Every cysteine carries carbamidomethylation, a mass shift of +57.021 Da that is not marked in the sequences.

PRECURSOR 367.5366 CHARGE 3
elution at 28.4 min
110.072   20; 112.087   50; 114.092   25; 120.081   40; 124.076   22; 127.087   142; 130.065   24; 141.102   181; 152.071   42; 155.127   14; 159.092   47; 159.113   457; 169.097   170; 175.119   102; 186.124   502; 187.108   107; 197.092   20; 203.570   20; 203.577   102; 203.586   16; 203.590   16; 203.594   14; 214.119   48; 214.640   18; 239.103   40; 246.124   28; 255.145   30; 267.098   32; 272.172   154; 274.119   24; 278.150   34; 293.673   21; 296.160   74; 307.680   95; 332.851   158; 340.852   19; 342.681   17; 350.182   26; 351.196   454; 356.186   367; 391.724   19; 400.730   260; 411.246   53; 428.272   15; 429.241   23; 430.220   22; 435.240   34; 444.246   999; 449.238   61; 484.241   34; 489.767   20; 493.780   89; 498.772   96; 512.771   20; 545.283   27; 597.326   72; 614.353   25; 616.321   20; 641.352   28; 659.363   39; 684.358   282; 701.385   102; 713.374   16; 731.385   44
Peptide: NVSVSWRPR
Confidence in the match: 99%
Close rivals: none found
Formula: C48H77N17O13
Calculated monoisotopic mass: 1099.5887 Da
Precursor error: -0.6 ppm
Explained intensity: 70%
From protein: Protein KTI12 homolog (KTI12, Q96EK9)
Protein positions: 129-137
Observed mass: 1099.588 Da
Annotation: 112.087 immonium R-NH3, 159.092 immonium W, 159.113 internal VS-CO, 169.097 internal VS-H2O, 175.119 y1, 186.124 a2, 187.108 internal VS, 197.092 b2-NH3, 214.119 b2, 214.640 y3++, 246.124 internal SW-CO, 255.145 y2-NH3, 272.172 y2, 274.119 internal SW, 307.680 y4++, 342.681 y5-NH3++, 351.196 y5++, 391.724 y6-H2O++, 400.730 y6++, 411.246 y3-NH3, 428.272 y3, 430.220 internal SWR, 435.240 y7-H2O++, 444.246 y7++, 493.780 y8++, 597.326 y4-NH3, 614.353 y4, 684.358 y5-NH3, 701.385 y5

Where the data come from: The analysed material came from Homo sapiens. Experimental condition: strain: HEK293; material: cells; method: SILAC labelling; fraction: 13. Protein cleavage by trypsin. Dissociation method: HCD.